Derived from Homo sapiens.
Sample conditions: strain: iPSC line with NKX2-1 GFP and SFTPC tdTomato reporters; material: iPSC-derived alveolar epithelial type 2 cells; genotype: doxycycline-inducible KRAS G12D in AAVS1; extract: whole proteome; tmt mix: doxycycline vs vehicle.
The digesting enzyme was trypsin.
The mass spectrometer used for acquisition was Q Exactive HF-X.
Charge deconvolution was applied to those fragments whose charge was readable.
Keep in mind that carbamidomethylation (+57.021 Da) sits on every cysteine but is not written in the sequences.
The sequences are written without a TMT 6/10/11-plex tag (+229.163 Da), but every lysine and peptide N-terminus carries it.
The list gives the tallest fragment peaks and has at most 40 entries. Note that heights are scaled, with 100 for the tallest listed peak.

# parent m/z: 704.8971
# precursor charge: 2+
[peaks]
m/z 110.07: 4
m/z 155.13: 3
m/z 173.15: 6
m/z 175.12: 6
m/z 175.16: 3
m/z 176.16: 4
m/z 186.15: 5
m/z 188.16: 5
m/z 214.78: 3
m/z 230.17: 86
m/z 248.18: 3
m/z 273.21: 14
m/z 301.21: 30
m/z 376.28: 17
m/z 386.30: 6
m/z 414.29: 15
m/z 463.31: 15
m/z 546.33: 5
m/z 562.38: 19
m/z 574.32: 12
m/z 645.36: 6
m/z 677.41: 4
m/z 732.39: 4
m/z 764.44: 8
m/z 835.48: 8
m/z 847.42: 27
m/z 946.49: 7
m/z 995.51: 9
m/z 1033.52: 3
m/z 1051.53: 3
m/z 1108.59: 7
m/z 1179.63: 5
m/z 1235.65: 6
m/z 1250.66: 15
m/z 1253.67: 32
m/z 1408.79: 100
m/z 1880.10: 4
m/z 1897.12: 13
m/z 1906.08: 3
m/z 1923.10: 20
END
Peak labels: y1 at 376.28; y2 at 463.31; y3 at 562.38; y4 at 677.41; y5 at 764.44; y6 at 835.48; y7 at 995.51; y8 at 1108.59; b1 at 301.21; b2 at 414.29; b3 at 574.32; b4 at 645.36; b5 at 732.39; b6 at 847.42; b7 at 946.49; b8 at 1033.52; a1 at 273.21; a2 at 386.30; a3 at 546.33; prec at 1408.79; intact tag at 230.17
Match: ALCASDVSK
Match probability: 0.99
Modifications: only the fixed ones
Chemical formula: C54[13C]8H107N13[15N]2O19S
Monoisotopic mass: 1407.7797 Da
Mass error: -0.1 ppm
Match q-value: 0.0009
From protein: Twisted gastrulation protein homolog 1 (TWSG1, Q9GZX9)
Position in protein: 29-37
Taxon: Homo sapiens
Measured neutral mass: 1407.780 Da